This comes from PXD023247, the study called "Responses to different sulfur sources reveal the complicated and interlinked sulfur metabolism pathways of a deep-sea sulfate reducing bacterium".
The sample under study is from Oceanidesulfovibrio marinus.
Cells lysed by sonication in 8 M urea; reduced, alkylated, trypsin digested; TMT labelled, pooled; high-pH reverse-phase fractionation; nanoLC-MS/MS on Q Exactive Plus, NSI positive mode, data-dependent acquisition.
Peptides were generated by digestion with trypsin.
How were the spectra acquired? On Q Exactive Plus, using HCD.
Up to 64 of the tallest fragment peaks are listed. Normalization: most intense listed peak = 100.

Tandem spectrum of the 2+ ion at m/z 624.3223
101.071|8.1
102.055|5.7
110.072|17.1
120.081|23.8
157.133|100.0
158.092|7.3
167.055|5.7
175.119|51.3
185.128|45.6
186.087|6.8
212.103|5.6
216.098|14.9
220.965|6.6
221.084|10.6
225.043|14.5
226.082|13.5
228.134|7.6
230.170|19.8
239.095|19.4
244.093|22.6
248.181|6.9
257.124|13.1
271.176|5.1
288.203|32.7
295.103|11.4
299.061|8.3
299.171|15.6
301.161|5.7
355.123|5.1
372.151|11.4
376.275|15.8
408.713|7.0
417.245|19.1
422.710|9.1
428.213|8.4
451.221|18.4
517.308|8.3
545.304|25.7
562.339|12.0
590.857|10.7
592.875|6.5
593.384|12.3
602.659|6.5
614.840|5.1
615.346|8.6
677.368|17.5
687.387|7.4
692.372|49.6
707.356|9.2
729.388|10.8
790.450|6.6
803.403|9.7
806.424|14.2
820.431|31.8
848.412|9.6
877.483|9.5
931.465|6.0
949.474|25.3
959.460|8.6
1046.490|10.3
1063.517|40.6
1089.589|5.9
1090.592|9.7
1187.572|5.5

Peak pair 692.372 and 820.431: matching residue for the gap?
Delta = 128.059; match: glutamine (Q) (residue mass 128.059).

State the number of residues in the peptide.
Residue count: 10.

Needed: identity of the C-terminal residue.
R, that is, arginine.

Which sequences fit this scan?
ALNEQFQELR [almost certain]

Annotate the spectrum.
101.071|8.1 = imm. Q
102.055|5.7 = imm. E
110.072|17.1 = none
120.081|23.8 = imm. F
157.133|100.0 = a2
158.092|7.3 = y1-NH3
167.055|5.7 = none
175.119|51.3 = y1
185.128|45.6 = b2
186.087|6.8 = none
212.103|5.6 = none
216.098|14.9 = internal NE-CO
220.965|6.6 = none
221.084|10.6 = none
225.043|14.5 = none
226.082|13.5 = internal NE-H2O
228.134|7.6 = internal LN
230.170|19.8 = none
239.095|19.4 = none
244.093|22.6 = internal NE
248.181|6.9 = none
257.124|13.1 = none
271.176|5.1 = a3
288.203|32.7 = y2
295.103|11.4 = none
299.061|8.3 = none
299.171|15.6 = b3
301.161|5.7 = none
355.123|5.1 = none
372.151|11.4 = internal NEQ
376.275|15.8 = none
408.713|7.0 = none
417.245|19.1 = y3
422.710|9.1 = none
428.213|8.4 = b4
451.221|18.4 = none
517.308|8.3 = none
545.304|25.7 = y4
562.339|12.0 = none
590.857|10.7 = none
592.875|6.5 = none
593.384|12.3 = none
602.659|6.5 = none
614.840|5.1 = none
615.346|8.6 = none
677.368|17.5 = none
687.387|7.4 = none
692.372|49.6 = y5
707.356|9.2 = none
729.388|10.8 = none
790.450|6.6 = none
803.403|9.7 = y6-NH3
806.424|14.2 = none
820.431|31.8 = y6
848.412|9.6 = none
877.483|9.5 = none
931.465|6.0 = y7-H2O
949.474|25.3 = y7
959.460|8.6 = none
1046.490|10.3 = y8-NH3
1063.517|40.6 = y8
1089.589|5.9 = none
1090.592|9.7 = none
1187.572|5.5 = none

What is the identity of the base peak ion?
Identity of m/z 157.133: a2 - the first 2 residues (AL), charge 1+, minus CO.

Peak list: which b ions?
b2, b3 and b4.